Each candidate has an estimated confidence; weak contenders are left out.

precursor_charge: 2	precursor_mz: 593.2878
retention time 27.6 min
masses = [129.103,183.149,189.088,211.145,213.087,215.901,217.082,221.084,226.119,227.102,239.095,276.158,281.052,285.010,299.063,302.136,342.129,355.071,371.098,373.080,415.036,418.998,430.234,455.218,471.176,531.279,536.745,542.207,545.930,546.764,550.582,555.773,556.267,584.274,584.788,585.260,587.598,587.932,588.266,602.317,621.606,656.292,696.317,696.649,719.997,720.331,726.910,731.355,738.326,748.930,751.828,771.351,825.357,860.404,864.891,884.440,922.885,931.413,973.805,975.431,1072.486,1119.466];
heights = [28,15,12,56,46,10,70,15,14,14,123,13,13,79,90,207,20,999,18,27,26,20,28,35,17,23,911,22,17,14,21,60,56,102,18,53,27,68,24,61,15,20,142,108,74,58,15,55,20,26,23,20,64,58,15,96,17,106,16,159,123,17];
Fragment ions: y10²⁺ at 536.745 | y3 at 302.136 | y9 at 975.431 | y10 at 1072.486 | b8 at 884.440 | y6 at 602.317 | b10²⁺ at 555.773 | y8 at 860.404 | b2 at 211.145 | y7 at 731.355 | int. PD at 213.087 | b4 at 455.218 | y4 at 430.234 | y5 at 531.279 | b7-H2O at 738.326 | int. PDE at 342.129 | int. PDEE at 471.176 | a2 at 183.149 | b10-H2O²⁺ at 546.764 | int. PE at 227.102
Assignment: IPDEEATKPEG
Estimated probability: 99%
Chemical formula: C50H80N12O21 | Cleavages seen: 9 of 10 | Protein: Calnexin (CANX, P27824) | Protein's organism: Homo sapiens | Neutral mass: 1184.561 Da | Stretches of unproven order: P9-E10

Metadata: The sample was taken from Homo sapiens. The fragmentation method was HCD.